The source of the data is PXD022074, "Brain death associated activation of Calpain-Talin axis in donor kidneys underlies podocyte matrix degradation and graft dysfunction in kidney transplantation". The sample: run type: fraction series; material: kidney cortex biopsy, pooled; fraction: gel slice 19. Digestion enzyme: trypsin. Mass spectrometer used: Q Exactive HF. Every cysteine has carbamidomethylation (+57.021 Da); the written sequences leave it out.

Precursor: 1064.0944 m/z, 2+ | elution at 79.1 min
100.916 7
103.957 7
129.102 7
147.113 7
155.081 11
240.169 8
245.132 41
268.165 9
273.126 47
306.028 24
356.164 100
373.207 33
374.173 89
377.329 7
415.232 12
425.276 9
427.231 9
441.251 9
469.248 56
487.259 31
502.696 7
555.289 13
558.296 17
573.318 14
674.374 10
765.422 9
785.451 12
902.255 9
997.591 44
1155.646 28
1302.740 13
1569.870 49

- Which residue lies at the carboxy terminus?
  Lysine, symbol K.

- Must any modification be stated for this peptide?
  Yes, specifically an acetaldehyde adduct on the N-terminus and oxidation on M2.

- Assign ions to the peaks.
  147.113 is y1 | 373.207 is y3 | 573.318 is y5 | 674.374 is y6 | 997.591 is y9 | 1155.646 is y11 | 1302.740 is y12 | 1569.870 is y15 | 785.451 is y15++ | 273.126 is b2 | 374.173 is b3 | 487.259 is b4 | 558.296 is b5 | 129.102 is y1-H2O | 356.164 is b3-H2O | 469.248 is b4-H2O | 245.132 is a2 | 155.081 is int PG | 268.165 is int PGL | 415.232 is int PGLF | 425.276 is int TPLL

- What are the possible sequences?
  #1 (+26.02)-VM(+15.99)TIAPGLFGTPLLTSLPEK 90%

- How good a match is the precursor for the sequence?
  The calculated m/z equals 1064.0921; accordingly, the error equals +2.1 ppm.

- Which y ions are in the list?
  y1, y3, y5, y6, y9, y11, y12 and y15.

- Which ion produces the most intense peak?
  m/z 356.164 is due to b3-H2O, that is, the first 3 residues (VMT), charge 1+ after loss of water.

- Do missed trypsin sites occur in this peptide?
  None present.